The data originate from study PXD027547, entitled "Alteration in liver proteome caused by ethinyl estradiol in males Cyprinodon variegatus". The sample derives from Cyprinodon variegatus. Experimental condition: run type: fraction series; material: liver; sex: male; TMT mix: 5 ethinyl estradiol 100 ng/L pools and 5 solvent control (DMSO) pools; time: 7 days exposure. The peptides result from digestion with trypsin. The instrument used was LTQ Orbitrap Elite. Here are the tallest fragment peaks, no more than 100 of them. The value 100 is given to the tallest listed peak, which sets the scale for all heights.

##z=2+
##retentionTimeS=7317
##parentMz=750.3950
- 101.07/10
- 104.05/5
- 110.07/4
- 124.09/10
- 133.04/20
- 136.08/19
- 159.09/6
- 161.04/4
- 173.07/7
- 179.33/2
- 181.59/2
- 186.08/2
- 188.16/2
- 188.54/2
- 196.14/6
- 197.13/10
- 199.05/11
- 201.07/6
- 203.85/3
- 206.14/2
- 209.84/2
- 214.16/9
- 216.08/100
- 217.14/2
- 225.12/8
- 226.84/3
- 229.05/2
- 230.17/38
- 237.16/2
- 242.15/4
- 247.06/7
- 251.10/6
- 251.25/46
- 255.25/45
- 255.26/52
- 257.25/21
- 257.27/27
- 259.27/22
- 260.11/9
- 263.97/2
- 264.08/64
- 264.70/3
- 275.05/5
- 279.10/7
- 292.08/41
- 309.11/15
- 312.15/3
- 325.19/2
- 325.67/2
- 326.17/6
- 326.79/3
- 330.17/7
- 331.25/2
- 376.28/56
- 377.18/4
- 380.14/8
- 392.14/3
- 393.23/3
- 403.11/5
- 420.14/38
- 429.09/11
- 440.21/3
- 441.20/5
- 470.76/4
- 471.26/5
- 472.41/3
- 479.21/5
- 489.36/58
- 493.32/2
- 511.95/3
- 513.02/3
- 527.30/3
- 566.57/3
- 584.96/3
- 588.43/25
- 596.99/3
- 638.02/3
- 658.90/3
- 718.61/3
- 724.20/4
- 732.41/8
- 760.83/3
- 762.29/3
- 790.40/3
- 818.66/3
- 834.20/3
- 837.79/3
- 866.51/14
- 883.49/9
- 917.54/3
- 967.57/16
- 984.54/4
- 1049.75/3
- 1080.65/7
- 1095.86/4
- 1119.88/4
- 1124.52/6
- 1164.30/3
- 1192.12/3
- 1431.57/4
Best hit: C(cam)MQLTDYVIK(tmt), firm
Theoretical neutral mass: 1498.7727 Da; Precursor mass error: +1.9 ppm; Explained intensity: 42%; Bonds covered: 7 of 9; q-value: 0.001; Observed mass: 1498.775 Da
Annotated peaks:
264.08	a2
489.36	y2
376.28	y1
292.08	b2
230.17	cleaved tag
420.14	b3
588.43	y3
133.04	a1
136.08	Y immonium
967.57	y6
866.51	y5
101.07	Q immonium
380.14	internal TDY
1080.65	y7
330.17	internal LTD
1124.52	b9
403.11	b3-17
479.21	internal TDYV
104.05	M immonium
312.15	internal LTD-18
392.14	a3